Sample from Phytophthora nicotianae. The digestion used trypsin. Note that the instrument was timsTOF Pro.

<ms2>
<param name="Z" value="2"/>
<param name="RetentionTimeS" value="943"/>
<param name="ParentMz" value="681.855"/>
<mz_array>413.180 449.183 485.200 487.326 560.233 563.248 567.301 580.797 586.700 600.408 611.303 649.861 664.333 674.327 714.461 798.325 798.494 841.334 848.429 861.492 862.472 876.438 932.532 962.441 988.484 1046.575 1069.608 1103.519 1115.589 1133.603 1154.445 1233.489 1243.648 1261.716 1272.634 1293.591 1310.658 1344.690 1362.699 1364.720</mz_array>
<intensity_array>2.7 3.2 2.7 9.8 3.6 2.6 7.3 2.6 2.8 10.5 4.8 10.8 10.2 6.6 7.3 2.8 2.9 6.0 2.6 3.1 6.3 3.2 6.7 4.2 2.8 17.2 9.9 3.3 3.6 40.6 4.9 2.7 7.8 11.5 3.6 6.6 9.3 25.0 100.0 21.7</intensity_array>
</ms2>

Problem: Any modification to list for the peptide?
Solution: Yes; oxidation on M6.

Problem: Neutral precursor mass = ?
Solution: 1361.695 Da = 2 × (m/z − 1.00728).

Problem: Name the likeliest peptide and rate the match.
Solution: TQSNAM(ox)NLQVLK
Certainty: very high
Lower-ranked matches: -

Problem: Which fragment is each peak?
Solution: 413.18 b4-H2O | 485.20 b5-NH3 | 487.33 y4 | 567.30 y10²⁺ | 600.41 y5 | 649.86 prec-CH4SO²⁺ | 714.46 y6 | 861.49 y7 | 932.53 y8 | 1046.58 y9 | 1069.61 y10-CH4SO | 1103.52 b10 | 1115.59 y10-H2O | 1133.60 y10 | 1243.65 y11-H2O

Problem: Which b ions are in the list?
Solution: b10.